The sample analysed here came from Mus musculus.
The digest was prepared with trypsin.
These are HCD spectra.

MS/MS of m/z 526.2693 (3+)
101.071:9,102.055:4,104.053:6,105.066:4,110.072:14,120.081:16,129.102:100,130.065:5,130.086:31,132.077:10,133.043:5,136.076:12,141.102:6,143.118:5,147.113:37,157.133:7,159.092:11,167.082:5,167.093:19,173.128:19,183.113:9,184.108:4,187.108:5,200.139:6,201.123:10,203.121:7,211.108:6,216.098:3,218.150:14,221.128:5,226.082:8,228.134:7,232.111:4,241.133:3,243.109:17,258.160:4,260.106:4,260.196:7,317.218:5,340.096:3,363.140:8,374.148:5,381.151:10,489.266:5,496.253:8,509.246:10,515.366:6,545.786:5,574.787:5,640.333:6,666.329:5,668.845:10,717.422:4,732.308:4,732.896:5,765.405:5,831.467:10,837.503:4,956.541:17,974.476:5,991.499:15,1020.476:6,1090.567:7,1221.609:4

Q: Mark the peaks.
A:
y1	147.113
y2	260.196
y4	515.366
y6	717.422
y7	831.467
y8	991.499
y8²⁺	496.253
y9	1090.567
y9²⁺	545.786
y10	1221.609
b2	228.134
y1-H2O	129.102
y1-NH3	130.086
y8-NH3	974.476
y11-H2O²⁺	666.329
b2-NH3	211.108
a2	200.139
int NQM	374.148
immonium Q	101.071
immonium M	104.053
immonium C(cam)	133.043

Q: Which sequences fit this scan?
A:
- INQMVC(cam)NSDRVLK	almost certain, 99%

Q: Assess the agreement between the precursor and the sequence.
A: Computed m/z 526.2693, giving 0.0 ppm error.